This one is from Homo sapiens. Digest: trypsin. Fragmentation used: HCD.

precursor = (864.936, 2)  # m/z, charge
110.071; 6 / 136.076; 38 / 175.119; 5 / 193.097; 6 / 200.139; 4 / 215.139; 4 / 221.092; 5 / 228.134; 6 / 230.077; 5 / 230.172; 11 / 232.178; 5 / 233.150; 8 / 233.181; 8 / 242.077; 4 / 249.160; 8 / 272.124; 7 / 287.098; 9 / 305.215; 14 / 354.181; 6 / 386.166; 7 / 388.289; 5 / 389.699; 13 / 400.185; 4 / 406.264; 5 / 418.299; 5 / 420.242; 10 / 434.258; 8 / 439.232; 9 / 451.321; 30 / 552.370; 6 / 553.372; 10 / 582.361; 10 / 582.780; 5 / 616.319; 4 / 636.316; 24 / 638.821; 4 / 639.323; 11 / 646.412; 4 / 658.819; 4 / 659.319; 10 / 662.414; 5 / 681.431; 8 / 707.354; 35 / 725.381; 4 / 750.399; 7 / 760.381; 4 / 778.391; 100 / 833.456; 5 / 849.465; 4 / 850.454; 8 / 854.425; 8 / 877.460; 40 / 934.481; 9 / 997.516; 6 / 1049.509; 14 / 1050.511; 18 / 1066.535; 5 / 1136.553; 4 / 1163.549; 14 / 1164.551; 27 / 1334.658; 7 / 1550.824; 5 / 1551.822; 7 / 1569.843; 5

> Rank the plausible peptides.
[TMTpro]-DTDAAVGDNIGYIT (prob. 99%)

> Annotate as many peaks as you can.
immonium Y at 136.076 | int(GY-28) at 193.097 | int(NI-28) at 200.139 | y2-18 at 215.139 | int(GY) at 221.092 | int(NI) at 228.134 | int(DN) at 230.077 | y2 at 233.150 | int(VGD) at 272.124 | int(GDN) at 287.098 | whole tag at 305.215 | int(VGDN) at 386.166 | int(GDNI) at 400.185 | b1 at 420.242 | b3 at 636.316 | b4 at 707.354 | a5 at 750.399 | b5-18 at 760.381 | b5 at 778.391 | a6 at 849.465 | b6 at 877.460 | b7 at 934.481 | b8 at 1049.509 | b9 at 1163.549